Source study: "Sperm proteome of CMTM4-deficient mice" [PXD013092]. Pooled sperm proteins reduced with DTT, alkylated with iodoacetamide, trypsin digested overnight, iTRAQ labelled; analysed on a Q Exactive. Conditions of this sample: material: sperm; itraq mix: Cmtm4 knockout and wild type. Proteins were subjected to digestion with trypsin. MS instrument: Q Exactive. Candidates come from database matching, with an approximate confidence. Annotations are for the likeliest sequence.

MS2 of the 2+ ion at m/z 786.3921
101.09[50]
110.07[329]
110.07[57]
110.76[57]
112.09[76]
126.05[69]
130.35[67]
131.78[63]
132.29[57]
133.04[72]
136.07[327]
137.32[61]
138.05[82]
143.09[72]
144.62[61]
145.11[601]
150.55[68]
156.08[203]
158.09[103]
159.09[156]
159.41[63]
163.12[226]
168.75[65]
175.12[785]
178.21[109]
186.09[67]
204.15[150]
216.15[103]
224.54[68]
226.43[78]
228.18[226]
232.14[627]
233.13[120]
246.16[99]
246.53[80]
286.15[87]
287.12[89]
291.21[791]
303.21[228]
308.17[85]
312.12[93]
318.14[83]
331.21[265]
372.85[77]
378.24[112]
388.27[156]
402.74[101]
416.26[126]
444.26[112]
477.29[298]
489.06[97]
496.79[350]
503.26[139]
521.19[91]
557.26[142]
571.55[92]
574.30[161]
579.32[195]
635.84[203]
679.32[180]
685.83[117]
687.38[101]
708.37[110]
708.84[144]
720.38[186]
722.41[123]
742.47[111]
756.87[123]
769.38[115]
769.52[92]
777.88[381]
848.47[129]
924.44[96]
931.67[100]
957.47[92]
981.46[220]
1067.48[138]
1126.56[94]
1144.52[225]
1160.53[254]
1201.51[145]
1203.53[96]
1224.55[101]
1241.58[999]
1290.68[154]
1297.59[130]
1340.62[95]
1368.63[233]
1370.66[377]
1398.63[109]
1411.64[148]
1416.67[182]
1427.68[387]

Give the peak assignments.
y1 +R = 175.12 | y3 +LQ = 416.26 | y4 +Y = 579.32 | y5 +E = 708.37 | y7 +SE = 924.44 | y8 +G = 981.46 | y9 +Y = 1144.52 | y10 +P = 1241.58 | b1 +[+144.1021]-S = 232.14 | b2 +V = 331.21 | y1-NH3 = 158.09 | y2-NH3 = 286.15 | y10-NH3 = 1224.55 | a1 = 204.15 | a2 = 303.21 | prec-NH3^2 = 777.88 | int PYG = 318.14 | imm(R-NH3) = 112.09 | imm(Y) = 136.07 | whole tag = 145.11

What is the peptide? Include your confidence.
[+144.1021]-SVPYGSEEYLQR
Confidence in the match: high, 99%